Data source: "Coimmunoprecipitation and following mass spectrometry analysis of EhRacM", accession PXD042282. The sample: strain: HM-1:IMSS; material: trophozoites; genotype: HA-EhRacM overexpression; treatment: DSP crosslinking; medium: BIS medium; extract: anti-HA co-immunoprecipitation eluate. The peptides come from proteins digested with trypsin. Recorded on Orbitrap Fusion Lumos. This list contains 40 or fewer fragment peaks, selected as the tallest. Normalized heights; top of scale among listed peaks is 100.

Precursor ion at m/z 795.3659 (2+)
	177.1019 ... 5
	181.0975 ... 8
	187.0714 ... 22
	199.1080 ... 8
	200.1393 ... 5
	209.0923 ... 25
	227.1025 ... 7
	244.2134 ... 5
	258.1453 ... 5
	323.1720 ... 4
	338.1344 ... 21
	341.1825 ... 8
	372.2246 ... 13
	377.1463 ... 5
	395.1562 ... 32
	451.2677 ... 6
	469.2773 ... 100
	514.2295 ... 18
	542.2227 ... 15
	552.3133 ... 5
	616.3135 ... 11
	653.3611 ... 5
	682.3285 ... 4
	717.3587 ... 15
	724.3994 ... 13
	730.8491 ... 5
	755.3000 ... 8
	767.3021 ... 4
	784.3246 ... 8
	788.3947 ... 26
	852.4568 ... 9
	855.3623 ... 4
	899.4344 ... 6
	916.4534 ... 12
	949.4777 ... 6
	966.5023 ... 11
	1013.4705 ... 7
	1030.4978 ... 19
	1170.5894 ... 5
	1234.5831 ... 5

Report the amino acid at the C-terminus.
K = lysine.

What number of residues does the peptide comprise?
Residue count: 14.

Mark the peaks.
372.2246: y3 +PQK
469.2773: y4 +P
616.3135: y5 +M[Oxidation]
717.3587: y6 +T
788.3947: y7 +A
916.4534: y8 +Q
1030.4978: y9 +N
1234.5831: y11 +GF
730.8491: y13 2+ +PE
227.1025: b2 +EP
258.1453: y2-NH3
451.2677: y4-H2O
552.3133: y5-CH4SO
653.3611: y6-CH4SO
724.3994: y7-CH4SO
852.4568: y8-CH4SO
899.4344: y8-NH3
966.5023: y9-CH4SO
1013.4705: y9-NH3
1170.5894: y11-CH4SO
209.0923: b2-H2O
338.1344: b3-H2O
395.1562: b4-H2O
542.2227: b5-H2O
784.3246: b7-H2O
855.3623: b8-H2O
199.1080: a2
187.0714: internal-EG
323.1720: internal-PPQ

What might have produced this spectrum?
* EPEGFNQATM[Oxidation]PPQK: confident, 99%

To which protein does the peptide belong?
Uncharacterized protein (EHI_011850, C4LTI1), residues 111 to 124; it is shared, with other genes numbering 1.